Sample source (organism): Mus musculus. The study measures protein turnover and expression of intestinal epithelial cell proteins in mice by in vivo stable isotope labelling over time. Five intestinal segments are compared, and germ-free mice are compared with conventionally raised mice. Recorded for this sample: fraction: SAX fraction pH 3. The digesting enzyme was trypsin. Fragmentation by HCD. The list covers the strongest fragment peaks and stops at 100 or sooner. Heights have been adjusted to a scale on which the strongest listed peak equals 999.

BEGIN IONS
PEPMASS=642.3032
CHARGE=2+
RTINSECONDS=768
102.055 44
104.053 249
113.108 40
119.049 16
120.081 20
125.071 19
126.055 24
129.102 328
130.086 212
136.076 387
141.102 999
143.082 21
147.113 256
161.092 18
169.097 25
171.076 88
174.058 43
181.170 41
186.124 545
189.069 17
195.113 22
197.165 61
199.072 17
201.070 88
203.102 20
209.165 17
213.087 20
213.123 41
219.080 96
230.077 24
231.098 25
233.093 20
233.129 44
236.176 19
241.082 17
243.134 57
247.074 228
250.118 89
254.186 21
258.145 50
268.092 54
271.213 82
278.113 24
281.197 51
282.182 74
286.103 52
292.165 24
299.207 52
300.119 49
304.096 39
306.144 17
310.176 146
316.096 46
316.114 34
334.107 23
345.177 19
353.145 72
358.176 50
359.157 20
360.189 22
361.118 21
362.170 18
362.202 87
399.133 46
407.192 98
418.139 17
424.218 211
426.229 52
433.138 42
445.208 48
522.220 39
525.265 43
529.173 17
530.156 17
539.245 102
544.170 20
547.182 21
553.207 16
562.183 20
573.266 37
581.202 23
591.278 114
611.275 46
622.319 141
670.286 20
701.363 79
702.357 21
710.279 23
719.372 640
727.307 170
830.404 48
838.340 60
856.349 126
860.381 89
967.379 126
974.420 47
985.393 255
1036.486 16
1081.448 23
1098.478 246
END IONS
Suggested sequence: [Carbamidomethyl]-KLEEGMDNYK (medium) / K[Carbamidomethyl]LEEGMDNYK (very low)
The site of the modification is ambiguous.
Protein: Glutathione S-transferase omega-1 (Gsto1, O09131) | Position in protein: 152-161
Ion assignments under the best match: y1+ +K at 147.113, y2+ +Y at 310.176, y3+ +N at 424.218, y4+ +D at 539.245, y5+ +M at 670.286, y6+ +G at 727.307, y7+ +E at 856.349, y8+ +E at 985.393, y9+ +L at 1098.478, b1+ +[Carbamidomethyl]-K at 186.124, b2+ +L at 299.207, b7+ at 860.381, b8+ +N at 974.420, y1-H2O+ at 129.102, y1-NH3+ at 130.086, y2-H2O+ at 292.165, y3-NH3+ at 407.192, y4-NH3+ at 522.220, y6-NH3+ at 710.279, y7-H2O+ at 838.340, y8-H2O+ at 967.379, y9-NH3+ at 1081.448, b2-H2O+ at 281.197, b2-NH3+ at 282.182, a2+ at 271.213, int GM at 189.069, int MD-CO at 219.080, int DN at 230.077, int LE at 243.134, int MD at 247.074, int NY-CO at 250.118, int NY at 278.113, int GMD at 304.096, int EEG at 316.114, int MDN at 361.118, int GMDN at 418.139, int EGMD at 433.138, E immonium at 102.055, M immonium at 104.053, Y immonium at 136.076